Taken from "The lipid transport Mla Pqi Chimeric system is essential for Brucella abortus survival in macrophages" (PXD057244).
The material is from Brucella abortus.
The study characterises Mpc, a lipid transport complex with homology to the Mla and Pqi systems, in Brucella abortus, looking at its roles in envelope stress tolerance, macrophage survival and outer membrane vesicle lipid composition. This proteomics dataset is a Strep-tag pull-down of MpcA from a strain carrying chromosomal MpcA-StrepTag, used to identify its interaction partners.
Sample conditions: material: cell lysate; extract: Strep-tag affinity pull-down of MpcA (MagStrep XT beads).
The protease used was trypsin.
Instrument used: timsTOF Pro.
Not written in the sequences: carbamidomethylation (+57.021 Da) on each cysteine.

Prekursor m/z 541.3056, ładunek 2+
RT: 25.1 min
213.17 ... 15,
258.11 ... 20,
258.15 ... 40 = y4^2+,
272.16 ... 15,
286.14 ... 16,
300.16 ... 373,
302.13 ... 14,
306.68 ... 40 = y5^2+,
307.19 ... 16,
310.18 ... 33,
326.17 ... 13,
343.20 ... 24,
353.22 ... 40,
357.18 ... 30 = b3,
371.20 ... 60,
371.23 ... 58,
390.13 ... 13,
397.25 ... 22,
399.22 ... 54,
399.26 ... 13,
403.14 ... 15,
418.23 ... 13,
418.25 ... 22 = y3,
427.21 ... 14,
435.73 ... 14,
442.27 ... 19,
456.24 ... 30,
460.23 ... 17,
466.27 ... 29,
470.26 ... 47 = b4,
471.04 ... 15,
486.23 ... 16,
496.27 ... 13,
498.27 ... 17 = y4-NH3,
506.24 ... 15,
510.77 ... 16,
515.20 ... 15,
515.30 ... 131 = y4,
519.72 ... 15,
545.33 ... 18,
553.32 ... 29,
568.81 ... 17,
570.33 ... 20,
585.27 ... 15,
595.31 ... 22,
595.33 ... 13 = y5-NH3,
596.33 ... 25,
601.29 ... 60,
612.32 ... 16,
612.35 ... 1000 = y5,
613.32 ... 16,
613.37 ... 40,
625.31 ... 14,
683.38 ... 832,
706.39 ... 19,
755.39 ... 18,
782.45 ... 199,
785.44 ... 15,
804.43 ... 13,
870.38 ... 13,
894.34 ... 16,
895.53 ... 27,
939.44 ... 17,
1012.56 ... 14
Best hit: VQELPPSRR (likely)
Observed mass: 1080.597 Da